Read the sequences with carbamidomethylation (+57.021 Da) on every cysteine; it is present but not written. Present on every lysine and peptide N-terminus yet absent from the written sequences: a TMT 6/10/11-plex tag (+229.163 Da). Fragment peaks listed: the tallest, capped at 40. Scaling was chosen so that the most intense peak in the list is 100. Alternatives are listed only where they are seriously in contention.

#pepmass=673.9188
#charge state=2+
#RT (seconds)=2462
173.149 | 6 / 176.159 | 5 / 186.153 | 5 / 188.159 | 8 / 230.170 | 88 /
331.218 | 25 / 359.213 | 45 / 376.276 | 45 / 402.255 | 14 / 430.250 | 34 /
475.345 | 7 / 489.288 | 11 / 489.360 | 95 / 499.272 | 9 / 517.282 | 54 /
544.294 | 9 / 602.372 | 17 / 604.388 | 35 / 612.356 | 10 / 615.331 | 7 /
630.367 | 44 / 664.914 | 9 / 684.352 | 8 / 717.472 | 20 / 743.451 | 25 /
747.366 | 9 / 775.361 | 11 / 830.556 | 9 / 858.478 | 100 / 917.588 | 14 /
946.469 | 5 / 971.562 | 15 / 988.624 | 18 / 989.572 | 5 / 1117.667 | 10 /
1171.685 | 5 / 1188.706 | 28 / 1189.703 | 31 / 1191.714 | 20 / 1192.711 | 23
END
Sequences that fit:
1. EASLLDLK (99%)
Modifications: only the fixed ones
Formula: C55[13C]8H109N11[15N]2O18
Precursor mass error: +0.6 ppm
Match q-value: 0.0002
Organism: Rattus norvegicus
What each peak is: 376.276 y1, 489.360 y2, 604.388 y3, 717.472 y4, 830.556 y5, 917.588 y6, 988.624 y7, 359.213 b1, 430.250 b2, 517.282 b3, 630.367 b4, 743.451 b5, 858.478 b6, 971.562 b7, 499.272 b3-H2O, 612.356 b4-H2O, 331.218 a1, 402.255 a2, 489.288 a3, 602.372 a4, 664.914 precursor-H2O^2, 230.170 cleaved tag

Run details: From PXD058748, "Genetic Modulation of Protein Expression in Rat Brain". The biological source of the sample is Rattus norvegicus. The sample: material: whole brain. Digested with trypsin. Acquired on Orbitrap Fusion with HCD.